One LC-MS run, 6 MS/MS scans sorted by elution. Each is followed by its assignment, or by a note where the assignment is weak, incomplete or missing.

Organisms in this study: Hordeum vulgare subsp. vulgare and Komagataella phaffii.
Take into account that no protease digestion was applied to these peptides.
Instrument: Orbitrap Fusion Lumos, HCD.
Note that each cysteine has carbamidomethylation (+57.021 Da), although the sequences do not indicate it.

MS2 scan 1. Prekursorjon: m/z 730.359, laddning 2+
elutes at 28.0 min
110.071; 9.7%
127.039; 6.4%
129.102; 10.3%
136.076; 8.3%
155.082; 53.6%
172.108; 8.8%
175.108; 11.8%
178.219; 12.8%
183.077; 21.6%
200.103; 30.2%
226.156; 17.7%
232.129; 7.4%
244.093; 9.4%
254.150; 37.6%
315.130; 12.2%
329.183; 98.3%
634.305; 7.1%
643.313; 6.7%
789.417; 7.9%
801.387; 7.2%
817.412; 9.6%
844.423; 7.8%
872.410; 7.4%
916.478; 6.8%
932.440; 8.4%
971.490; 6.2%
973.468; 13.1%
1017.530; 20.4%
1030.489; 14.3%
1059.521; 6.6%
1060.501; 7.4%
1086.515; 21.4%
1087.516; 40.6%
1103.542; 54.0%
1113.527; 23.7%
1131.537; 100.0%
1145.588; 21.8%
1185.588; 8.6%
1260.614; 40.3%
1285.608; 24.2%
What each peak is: y2 175.108, y3 232.129, y4 329.183, y10 916.478, y11 1017.530, y13 1145.588, y14 1260.614, b2 200.103, b3 315.130, b8 801.387, b9 872.410, b10 973.468, b11 1030.489, b12 1131.537, b14 1285.608, b14(2+) 643.313, b2-NH3 183.077, b12-H2O 1113.527, b14-H2O(2+) 634.305, a2 172.108, a9 844.423, a12 1103.542, int. PG 155.082, int. QD 244.093, int. PGV 254.150
Rank 1: AQDGATTRATGTPGVG - 99%
Monoisotopic mass: 1458.7063 Da
Matched intensity: 78%
Bonds covered: 11 of 15
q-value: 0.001
Neutral mass: 1458.703 Da

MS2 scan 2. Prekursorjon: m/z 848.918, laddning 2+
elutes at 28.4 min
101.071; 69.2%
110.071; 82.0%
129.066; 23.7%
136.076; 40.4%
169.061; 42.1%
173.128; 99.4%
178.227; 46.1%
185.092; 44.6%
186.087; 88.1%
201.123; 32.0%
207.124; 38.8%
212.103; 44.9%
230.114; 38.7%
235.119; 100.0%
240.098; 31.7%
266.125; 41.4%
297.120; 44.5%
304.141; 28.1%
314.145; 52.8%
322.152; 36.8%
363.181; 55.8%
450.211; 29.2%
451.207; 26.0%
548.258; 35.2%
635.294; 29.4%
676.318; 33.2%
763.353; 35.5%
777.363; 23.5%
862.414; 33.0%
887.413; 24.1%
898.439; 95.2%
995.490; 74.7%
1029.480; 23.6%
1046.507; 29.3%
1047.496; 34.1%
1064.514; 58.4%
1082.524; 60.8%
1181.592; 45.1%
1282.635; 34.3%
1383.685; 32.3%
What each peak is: y8 898.439, y9 995.490, y10 1082.524, y11 1181.592, y12 1282.635, y13 1383.685, b2 186.087, b3 314.145, b10 1064.514, y2-H2O 201.123, b2-NH3 169.061, b3-NH3 297.120, b10-H2O 1046.507, b10-NH3 1047.496, int. SP 185.092, int. PH-CO 207.124, int. QT-H2O 212.103, int. QT 230.114, int. PH 235.119, int. HQ 266.125, int. SPH-H2O 304.141, int. SPH 322.152, int. SPHQ 450.211, int. HQGQ 451.207, int. PHQGQ 548.258, int. PHQGQQ 676.318, imm(Q) 101.071, imm(H) 110.071
Rank 1: GQQTTVSPHQGQQTTV - 99%
Monoisotopic mass: 1695.8176 Da
Matched intensity: 75%
Bonds covered: 8 of 15
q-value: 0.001
Neutral mass: 1695.821 Da

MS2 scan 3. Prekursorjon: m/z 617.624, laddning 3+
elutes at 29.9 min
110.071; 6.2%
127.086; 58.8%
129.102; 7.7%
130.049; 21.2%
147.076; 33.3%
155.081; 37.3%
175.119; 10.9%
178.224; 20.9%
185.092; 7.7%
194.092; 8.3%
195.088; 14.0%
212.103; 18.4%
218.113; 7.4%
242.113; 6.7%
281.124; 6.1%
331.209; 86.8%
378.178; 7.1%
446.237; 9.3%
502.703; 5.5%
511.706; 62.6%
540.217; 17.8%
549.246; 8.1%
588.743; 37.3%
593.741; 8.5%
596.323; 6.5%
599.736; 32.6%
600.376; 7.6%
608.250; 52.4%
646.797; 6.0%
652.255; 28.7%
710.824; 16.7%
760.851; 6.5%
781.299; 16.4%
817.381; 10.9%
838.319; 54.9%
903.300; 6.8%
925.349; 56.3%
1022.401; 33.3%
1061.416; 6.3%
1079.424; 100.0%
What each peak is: y1 147.076, y2 218.113, b2 195.088, b15(2+) 646.797, b17(2+) 710.824, b20(2+) 817.381, y1-NH3 130.049, imm(H) 110.071
Rank 1: GHGGFTGGPTGTHGAAGVGGAQ - 60%
Neutral mass: 1849.850 Da

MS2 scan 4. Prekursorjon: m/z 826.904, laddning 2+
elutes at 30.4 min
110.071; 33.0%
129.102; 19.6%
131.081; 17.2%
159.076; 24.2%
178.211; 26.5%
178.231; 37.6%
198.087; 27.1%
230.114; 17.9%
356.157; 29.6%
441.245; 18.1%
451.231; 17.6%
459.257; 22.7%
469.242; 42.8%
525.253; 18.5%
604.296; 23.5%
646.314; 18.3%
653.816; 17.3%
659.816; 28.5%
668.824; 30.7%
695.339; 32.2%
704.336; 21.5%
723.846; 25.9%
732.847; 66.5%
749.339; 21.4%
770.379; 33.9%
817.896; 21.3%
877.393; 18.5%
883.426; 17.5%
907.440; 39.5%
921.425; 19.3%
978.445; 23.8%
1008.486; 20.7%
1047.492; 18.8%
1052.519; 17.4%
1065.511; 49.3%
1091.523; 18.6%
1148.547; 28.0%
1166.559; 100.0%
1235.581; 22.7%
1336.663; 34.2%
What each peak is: y9 770.379, y10 907.440, y11 1008.486, y12 1065.511, y13 1166.559, y15 1336.663, b2 159.076, b10 883.426, b14 1235.581, b15(2+) 668.824, b16(2+) 704.336, b17(2+) 732.847, y12-H2O 1047.492, y13-H2O 1148.547, b3-H2O 198.087, b5-H2O 356.157, b6-H2O 469.242, b15-H2O(2+) 659.816, b17-H2O(2+) 723.846, a2 131.081, p-H2O(2+) 817.896, int. TAG 230.114, imm(H) 110.071
Rank 1: GTGTGITGTHGTGHTAGLG - 99%
Monoisotopic mass: 1651.7914 Da
Matched intensity: 67%
Bonds covered: 11 of 18
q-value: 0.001
Neutral mass: 1651.793 Da

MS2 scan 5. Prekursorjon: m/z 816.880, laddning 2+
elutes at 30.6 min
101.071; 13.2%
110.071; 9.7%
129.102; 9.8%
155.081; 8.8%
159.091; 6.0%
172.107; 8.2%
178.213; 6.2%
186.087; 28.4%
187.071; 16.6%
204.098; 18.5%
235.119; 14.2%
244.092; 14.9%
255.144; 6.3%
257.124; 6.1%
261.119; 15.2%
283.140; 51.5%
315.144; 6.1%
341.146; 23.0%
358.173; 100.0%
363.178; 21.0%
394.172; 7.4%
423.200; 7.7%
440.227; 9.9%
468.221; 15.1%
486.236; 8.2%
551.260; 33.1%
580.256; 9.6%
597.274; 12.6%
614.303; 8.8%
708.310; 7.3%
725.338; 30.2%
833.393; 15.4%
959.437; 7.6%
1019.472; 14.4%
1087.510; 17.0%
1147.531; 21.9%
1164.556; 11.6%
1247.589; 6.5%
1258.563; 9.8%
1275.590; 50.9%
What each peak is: y2 204.098, y3 261.119, y4 358.173, y5 486.236, b4 423.200, b5 551.260, b8 833.393, b9 1019.472, b10 1147.531, b11 1275.590, y2-H2O 186.087, y2-NH3 187.071, y3-NH3 244.092, y4-NH3 341.146, b11-NH3 1258.563, a11 1247.589, int. PG 155.081, int. PH 235.119, int. QQ 257.124, int. QPG 283.140, int. QW 315.144, int. PHQ 363.178, int. PGQWQQ 725.338, imm(Q) 101.071, imm(H) 110.071, imm(W) 159.091
Rank 1: TSPHQPGQWQQPGQG - 99%
Monoisotopic mass: 1631.7441 Da
Matched intensity: 80%
Bonds covered: 8 of 14
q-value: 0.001
Neutral mass: 1631.745 Da

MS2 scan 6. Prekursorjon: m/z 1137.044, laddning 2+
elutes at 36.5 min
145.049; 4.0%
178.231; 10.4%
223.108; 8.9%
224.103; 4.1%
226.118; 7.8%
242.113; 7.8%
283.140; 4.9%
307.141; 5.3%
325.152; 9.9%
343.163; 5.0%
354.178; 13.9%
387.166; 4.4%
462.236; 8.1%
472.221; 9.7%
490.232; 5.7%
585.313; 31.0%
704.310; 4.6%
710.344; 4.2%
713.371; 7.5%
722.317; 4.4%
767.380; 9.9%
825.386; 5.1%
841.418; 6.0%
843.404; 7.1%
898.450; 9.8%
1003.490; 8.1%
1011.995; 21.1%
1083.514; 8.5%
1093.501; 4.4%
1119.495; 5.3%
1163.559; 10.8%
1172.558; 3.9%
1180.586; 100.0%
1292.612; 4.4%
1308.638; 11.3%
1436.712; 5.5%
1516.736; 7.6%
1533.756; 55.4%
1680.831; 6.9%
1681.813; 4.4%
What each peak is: y5 585.313, y6 713.371, y7 841.418, y8 898.450, y11 1180.586, y12 1308.638, y13 1436.712, y14 1533.756, y14(2+) 767.380, y15 1680.831, y19(2+) 1011.995, b10 1093.501, y11-NH3 1163.559, y13-NH3(2+) 710.344, y14-NH3 1516.736, y19-NH3(2+) 1003.490, b4-H2O 387.166, b7-H2O 722.317, b11-H2O 1172.558, a2 223.108, int. PGS-H2O 224.103, int. PQ 226.118, int. PGS 242.113, int. QPG 283.140, int. PGST 343.163, int. PQQ 354.178, int. PGSTF 490.232
Rank 1: SYPGSTFPQQPGQGQQPGQRQ - 99%
Monoisotopic mass: 2272.0621 Da
Matched intensity: 81%
Bonds covered: 10 of 20
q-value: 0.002
Neutral mass: 2272.073 Da